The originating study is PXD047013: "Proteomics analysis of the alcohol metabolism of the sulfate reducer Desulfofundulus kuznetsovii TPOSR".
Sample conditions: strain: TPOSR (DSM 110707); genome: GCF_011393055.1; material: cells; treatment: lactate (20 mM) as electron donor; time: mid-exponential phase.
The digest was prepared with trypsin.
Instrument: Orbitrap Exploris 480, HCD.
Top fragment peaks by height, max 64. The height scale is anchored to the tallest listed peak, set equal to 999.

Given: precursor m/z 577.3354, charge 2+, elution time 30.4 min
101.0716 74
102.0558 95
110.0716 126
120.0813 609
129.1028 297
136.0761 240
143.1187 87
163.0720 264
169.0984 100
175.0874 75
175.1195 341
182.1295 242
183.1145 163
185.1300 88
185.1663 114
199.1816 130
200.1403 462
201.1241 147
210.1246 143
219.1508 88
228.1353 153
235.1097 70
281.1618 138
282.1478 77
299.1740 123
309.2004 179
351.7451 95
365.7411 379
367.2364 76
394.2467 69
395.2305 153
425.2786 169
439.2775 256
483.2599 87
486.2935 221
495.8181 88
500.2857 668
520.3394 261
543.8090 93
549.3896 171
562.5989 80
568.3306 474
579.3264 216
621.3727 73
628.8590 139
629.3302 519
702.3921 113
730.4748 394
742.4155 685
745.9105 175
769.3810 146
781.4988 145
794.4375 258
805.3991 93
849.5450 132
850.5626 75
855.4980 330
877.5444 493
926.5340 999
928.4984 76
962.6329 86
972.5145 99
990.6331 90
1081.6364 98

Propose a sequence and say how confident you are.
1. QVALLEPLDR | 0.99

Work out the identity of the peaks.
101.0716: a1, 102.0558: imm E, 175.1195: y1, 185.1300: AL internal, 200.1403: a2, 210.1246: b2-H2O, 228.1353: b2, 281.1618: b3-H2O, 282.1478: b3-NH3, 299.1740: b3, 394.2467: b4-H2O, 395.2305: b4-NH3, 483.2599: y4-NH3, 500.2857: y4, 568.3306: parent-H2O^2, 629.3302: y5, 742.4155: y6, 855.4980: y7, 926.5340: y8

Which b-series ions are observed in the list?
b2 and b3.

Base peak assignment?
m/z: 926.5340 | Ion: y8 | Description: the last 8 residues (ALLEPLDR), charge 1+

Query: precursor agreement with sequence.
m/z calculated: 577.3324. Resulting error: +5.2 ppm.

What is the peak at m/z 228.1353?
The signal at m/z 228.1353 corresponds to b2, namely the first 2 residues (QV), charge 1+.